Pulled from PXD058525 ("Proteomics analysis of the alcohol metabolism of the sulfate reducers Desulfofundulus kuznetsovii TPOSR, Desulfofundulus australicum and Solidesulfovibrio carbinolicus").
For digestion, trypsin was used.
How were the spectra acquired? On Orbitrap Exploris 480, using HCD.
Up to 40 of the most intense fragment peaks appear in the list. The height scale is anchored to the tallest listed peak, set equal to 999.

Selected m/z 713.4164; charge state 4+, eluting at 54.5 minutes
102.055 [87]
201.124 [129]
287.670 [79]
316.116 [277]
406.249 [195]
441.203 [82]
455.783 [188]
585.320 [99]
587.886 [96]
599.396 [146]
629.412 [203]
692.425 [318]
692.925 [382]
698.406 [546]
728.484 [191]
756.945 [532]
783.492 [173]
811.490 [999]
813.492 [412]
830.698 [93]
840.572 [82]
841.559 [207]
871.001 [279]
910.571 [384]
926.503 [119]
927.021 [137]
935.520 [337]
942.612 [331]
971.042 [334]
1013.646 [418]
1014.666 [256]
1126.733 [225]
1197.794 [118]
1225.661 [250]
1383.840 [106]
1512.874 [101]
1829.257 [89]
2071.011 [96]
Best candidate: MSRPLLIVAEDIEGEALATLVVNKLR (confident, 99%)
Chemical formula: C126H220N34O38S; Intensity explained: 89%; Bonds covered: 16 of 25; Source protein: Chaperonin GroEL (groL, A0A4V0YRB5); Protein positions: 243-268; Order not shown by the fragments: M1-L5, G14-E15, V22-R26
Ion assignments: 102.055 [E immonium], 316.116 [internal AED], 406.249 [b7²⁺], 455.783 [b8²⁺], 585.320 [b5], 599.396 [y11²⁺], 629.412 [y5], 692.425 [y13²⁺], 692.925 [y13²⁺ M+1], 698.406 [b6], 728.484 [y6], 756.945 [y14²⁺], 783.492 [a7], 811.490 [b7], 813.492 [y15²⁺], 841.559 [y7], 871.001 [y16²⁺], 910.571 [b8], 926.503 [y17-H2O²⁺], 927.021 [y17-NH3²⁺], 935.520 [y17²⁺], 942.612 [y8], 971.042 [y18²⁺], 1013.646 [y9], 1126.733 [y10], 1197.794 [y11], 1225.661 [b11], 1383.840 [y13], 1512.874 [y14]